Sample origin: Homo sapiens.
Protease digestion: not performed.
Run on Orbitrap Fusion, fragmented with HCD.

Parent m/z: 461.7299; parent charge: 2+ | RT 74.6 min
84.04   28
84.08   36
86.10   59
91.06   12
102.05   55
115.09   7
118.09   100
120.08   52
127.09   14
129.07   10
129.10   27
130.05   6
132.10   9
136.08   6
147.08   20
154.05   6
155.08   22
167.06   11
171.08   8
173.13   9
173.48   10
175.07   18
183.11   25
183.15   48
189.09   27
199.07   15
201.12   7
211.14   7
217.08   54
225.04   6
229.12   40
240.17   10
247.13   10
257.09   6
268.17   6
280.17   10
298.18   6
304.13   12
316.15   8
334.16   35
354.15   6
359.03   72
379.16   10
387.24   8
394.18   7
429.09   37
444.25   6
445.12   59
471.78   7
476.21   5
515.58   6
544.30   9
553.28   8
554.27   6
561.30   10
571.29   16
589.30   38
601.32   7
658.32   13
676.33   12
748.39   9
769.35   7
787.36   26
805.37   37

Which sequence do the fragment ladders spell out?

Precursor at m/z 461.7299 and 2+, hence neutral mass 921.445 Da.

Stepping through the y ions from the C-terminus, beginning from water plus a proton (19.018):
y1 118.09: +99.07 = V
y2 247.13: +129.04 = E
y3 334.16: +87.03 = S
y5 544.30: +210.14 = possibly L/I + P (order not shown)
y6 601.32: +57.02 = G
y7 748.39: +147.07 = F
Whole peptide (MH+) minus the last y ion: 174.06 = possibly A + C, or S + S (order not shown)

b ions: N-terminus first, starting mass one proton (1.007):
b2 175.07: +174.06 = possibly A + C, or S + S (order not shown)
b4 379.16: +204.09 = possibly F + G (order not shown)
b5 476.21: +97.05 = P
b6 589.30: +113.09 = L/I
b7 676.33: +87.03 = S
b8 805.37: +129.04 = E
Beyond the last b ion, up to the whole peptide (MH+, less water): 99.07 = V

Sequence with mass gaps: <gap 174.06>FGPLSEV. Leu and Ile weigh the same, so both are written L.

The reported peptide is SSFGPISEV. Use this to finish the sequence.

The gap of 174.06 is SS, calculated 174.064.
Total: 921.444 Da calculated, 921.445 Da from the precursor.

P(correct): 99%
Identified fragments: 118.09: y1, 86.10: imm. L/I, 102.05: imm. E, 217.08: internal-SE, 120.08: imm. F, 183.15: internal-PI-CO, 229.12: y2-H2O, 589.30: b6, 805.37: b8, 334.16: y3, 84.04: imm. E-H2O, 189.09: internal-SE-CO, 787.36: b8-H2O, 183.11: internal-IS-H2O, 155.08: internal-GP, 147.08: a2, 175.07: b2, 571.29: b6-H2O, 199.07: internal-SE-H2O, 127.09: internal-GP-CO, 658.32: b7-H2O, 304.13: b3-H2O, 676.33: b7, 280.17: internal-PIS-H2O, 561.30: a6, 379.16: b4, 247.13: y2, 748.39: y7, 173.13: internal-IS-CO, 544.30: y5, 316.15: y3-H2O, 201.12: internal-IS, 211.14: internal-PI, 601.32: y6, 298.18: internal-PIS, 268.17: internal-GPI, 476.21: b5